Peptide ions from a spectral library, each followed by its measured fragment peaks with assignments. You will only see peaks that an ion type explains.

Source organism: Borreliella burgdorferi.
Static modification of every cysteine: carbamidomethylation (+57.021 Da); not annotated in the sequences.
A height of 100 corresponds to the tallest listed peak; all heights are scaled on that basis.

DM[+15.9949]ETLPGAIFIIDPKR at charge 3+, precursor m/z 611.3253
120.081 35 immonium F
155.082 9 int PG
175.119 14 y1
187.145 7 int TL-CO
199.072 7 b2-CH4SO
213.087 9 int DP
215.140 5 int TL
226.119 34 int PGA
231.098 4 int ET
233.165 10 int IF-CO
261.160 5 int IF
263.070 33 b2
277.086 5 int M[+15.9949]E
326.172 3 int IDP
328.115 6 b3-CH4SO
339.204 22 int LPGA
383.241 6 y3-NH3
392.113 10 b3
400.268 96 y3
444.770 6 y7^2
475.151 20 b4-H2O
486.272 15 int PGAIF
493.161 12 b4
515.295 22 y4
588.235 10 b5-H2O
599.357 8 int PGAIFI
606.246 6 b5
613.868 43 y11^2
628.379 52 y5
670.411 4 y12^2
670.911 4 y12^2 M+1
741.464 47 y6
767.359 6 b8-CH4SO
813.347 5 b8-H2O
831.358 11 b8
880.442 5 b9-CH4SO
888.532 100 y7
926.430 4 b9-H2O
944.441 6 b9
1001.616 20 y8
1072.654 8 y9
1129.674 19 y10
1226.727 30 y11
Conf.: almost certain

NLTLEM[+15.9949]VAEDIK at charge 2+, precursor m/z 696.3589
102.055 6 immonium E
129.103 28 y1-H2O
130.087 11 y1-NH3
147.113 21 y1
187.144 17 int LT-CO
200.140 100 a2
211.108 8 b2-NH3
215.139 13 int LT
228.135 38 b2
260.197 22 y2
277.086 5 int EM[+15.9949]
311.172 31 b3-H2O
312.156 7 b3-NH3
316.115 7 int AED
329.183 12 b3
375.225 12 y3
504.268 14 y4
575.305 25 y5
674.374 16 y6
757.412 15 y7-CH4SO
821.411 18 y7
886.454 30 y8-CH4SO
932.441 7 y8-H2O
950.453 32 y8
999.538 25 y9-CH4SO
1063.535 22 y9
1100.585 44 y10-CH4SO
1164.585 40 y10
Conf.: almost certain

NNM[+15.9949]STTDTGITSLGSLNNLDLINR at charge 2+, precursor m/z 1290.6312
175.119 10 y1
212.066 3 b2-NH3
229.093 16 b2
262.085 4 int NM[+15.9949]
272.135 3 y2-NH3
289.162 23 y2
312.130 7 b3-CH4SO
359.102 11 b3-NH3
376.128 23 b3
402.246 17 y3
445.150 3 b4-H2O
446.133 3 b4-NH3
463.161 6 b4
515.331 43 y4
546.198 8 b5-H2O
564.209 3 b5
630.358 24 y5
647.245 4 b6-H2O
743.443 12 y6
780.282 6 b7
857.485 18 y7
863.316 3 b8-H2O
864.308 3 b8-NH3
881.333 5 b8
920.347 3 b9-H2O
921.332 5 b9-NH3
938.356 4 b9
971.528 29 y8
1033.426 5 b10-H2O
1034.416 5 b10-NH3
1051.438 6 b10
1084.612 18 y9
1171.644 25 y10
1210.650 4 y11-H2O
1211.642 7 y11-NH3
1228.666 98 y11
1341.748 32 y12
1410.775 3 y13-H2O
1411.760 5 y13-NH3
1428.781 60 y13
1511.819 4 y14-H2O
1512.809 11 y14-NH3
1529.828 100 y14
1642.914 18 y15
1682.914 5 y16-NH3
1699.935 48 y16
1782.974 3 y17-H2O
1783.963 4 y17-NH3
1800.982 33 y17
1897.996 4 y18-H2O
1916.007 22 y18
1999.058 3 y19-H2O
Conf.: almost certain

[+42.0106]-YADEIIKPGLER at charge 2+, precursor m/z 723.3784
102.055 4 immonium E
136.076 19 immonium Y
175.119 15 y1
187.072 6 int AD
215.139 4 int EI-CO
242.187 6 int IK
243.134 4 int EI
245.077 19 int DE
316.115 21 int ADE
358.162 7 int DEI
397.210 3 int PGLE
429.199 6 int ADEI
463.297 3 y8^2
474.268 4 y4
518.813 4 y9-H2O^2
527.818 8 y9^2
554.295 8 y5-NH3
571.321 100 y5
585.331 6 y10^2
620.850 15 y11^2
681.408 3 y6-H2O
682.392 5 y6-NH3
699.417 61 y6
812.501 92 y7
925.585 34 y8
1036.618 4 y9-H2O
1054.627 20 y9
1152.627 2 y10-NH3
1169.654 29 y10
1240.691 12 y11
Conf.: highly likely

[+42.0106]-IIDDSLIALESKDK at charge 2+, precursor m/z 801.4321
129.102 100 y1-H2O
130.086 9 y1-NH3
147.113 15 y1
262.140 9 y2
314.172 8 int ALE
344.146 12 int IDD
431.179 12 int IDDS
477.268 22 y4
606.311 17 y5
719.395 19 y6
790.432 52 y7
903.516 40 y8
1016.599 18 y9
1103.633 20 y10
1218.658 23 y11
1333.686 53 y12
1446.769 21 y13
Conf.: almost certain